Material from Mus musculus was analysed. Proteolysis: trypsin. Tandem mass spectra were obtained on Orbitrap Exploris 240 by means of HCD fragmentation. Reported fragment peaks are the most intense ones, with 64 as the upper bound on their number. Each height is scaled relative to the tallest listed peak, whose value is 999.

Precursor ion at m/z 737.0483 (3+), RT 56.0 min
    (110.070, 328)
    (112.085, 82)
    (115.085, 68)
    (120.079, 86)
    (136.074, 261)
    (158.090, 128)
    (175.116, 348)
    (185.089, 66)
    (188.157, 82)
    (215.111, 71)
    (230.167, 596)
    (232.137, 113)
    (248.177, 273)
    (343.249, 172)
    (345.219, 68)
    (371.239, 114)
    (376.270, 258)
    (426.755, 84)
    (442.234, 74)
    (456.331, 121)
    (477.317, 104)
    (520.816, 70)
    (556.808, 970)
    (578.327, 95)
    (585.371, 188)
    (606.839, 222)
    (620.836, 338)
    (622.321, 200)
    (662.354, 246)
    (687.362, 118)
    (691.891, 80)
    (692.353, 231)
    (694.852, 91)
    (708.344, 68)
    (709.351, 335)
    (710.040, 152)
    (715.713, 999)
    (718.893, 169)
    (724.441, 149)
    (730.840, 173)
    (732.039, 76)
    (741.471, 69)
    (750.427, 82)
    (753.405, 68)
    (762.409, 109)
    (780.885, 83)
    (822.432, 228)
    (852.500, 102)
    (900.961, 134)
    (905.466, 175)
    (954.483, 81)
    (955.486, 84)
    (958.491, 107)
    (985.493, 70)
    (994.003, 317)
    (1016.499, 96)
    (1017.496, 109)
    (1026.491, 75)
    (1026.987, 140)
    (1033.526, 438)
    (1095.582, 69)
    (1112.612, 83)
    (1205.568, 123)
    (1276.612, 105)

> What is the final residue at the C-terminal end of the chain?
The residue is arginine (R).

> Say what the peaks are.
175.116: y1 +R; 232.137: y2 +G; 345.219: y3 +L; 622.321: y5 +YN; 709.351: y6 +S; 822.432: y7 +L; 343.249: b1 +(tmt)-L; 456.331: b2 +L; 585.371: b3 +E; 741.471: b4 +R; 371.239: b4++; 1112.612: b8; 556.808: b8++; 620.836: b9++ +Q; 158.090: y1-NH3; 215.111: y2-NH3; 442.234: y4-NH3; 905.466: y8-CH4SO; 1033.526: y9-CH4SO; 1205.568: y11-CH4SO; 1276.612: y12-CH4SO; 724.441: b4-NH3; 852.500: b5-NH3; 426.755: b5-NH3++; 1095.582: b8-NH3; 715.713: parent-CH4SO+++; 112.085: imm. R-NH3; 136.074: imm. Y; 230.167: cleaved tag

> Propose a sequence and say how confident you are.
(tmt)-LLERQAGDQM(ox)LSYNLGR
Certainty: near certain, 99%

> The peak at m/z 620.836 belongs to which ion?
Peak at m/z 620.836, assigned b9++: the first 9 residues (LLERQAGDQ), charge 2+.

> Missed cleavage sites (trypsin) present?
Missed sites: 1, after R4.

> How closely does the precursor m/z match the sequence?
The error is -13.3 ppm, given a calculated m/z of 737.0581.